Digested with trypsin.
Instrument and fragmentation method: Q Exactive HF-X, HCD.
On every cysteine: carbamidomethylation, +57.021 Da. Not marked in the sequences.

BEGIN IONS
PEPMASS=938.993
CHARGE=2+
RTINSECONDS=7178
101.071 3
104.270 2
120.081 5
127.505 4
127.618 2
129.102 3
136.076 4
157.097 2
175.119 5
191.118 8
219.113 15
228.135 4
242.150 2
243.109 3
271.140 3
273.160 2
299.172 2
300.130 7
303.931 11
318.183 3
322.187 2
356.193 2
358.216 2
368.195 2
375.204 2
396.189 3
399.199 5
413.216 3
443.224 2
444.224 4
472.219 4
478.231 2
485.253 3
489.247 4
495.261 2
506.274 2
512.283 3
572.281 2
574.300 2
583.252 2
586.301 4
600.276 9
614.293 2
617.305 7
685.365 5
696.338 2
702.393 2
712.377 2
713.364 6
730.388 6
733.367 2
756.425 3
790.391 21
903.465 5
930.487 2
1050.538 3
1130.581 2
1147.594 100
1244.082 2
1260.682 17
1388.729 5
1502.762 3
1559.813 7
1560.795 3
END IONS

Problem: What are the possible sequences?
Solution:
  AFVGNQLPFIGFTYFR - 99%

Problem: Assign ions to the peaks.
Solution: imm. Q (101.071), imm. F (120.081), VG-CO internal (129.102), imm. Y (136.076), VG internal (157.097), y1 (175.119), a2 (191.118), b2 (219.113), QL internal (242.150), NQ internal (243.109), VGN internal (271.140), GNQ internal (300.130), b3 (318.183), y2 (322.187), NQL internal (356.193), LPF internal (358.216), b4 (375.204), VGNQ internal (399.199), GNQL internal (413.216), b5-NH3 (472.219), y3 (485.253), b5 (489.247), y9++ (574.300), y4 (586.301), b6-NH3 (600.276), b6 (617.305), a7 (702.393), b7-H2O (712.377), b7-NH3 (713.364), b7 (730.388), y5 (733.367), y6 (790.391), y7 (903.465), prec-NH3++ (930.487), y8 (1050.538), y9-NH3 (1130.581), y9 (1147.594), y10 (1260.682), y11 (1388.729), y13 (1559.813)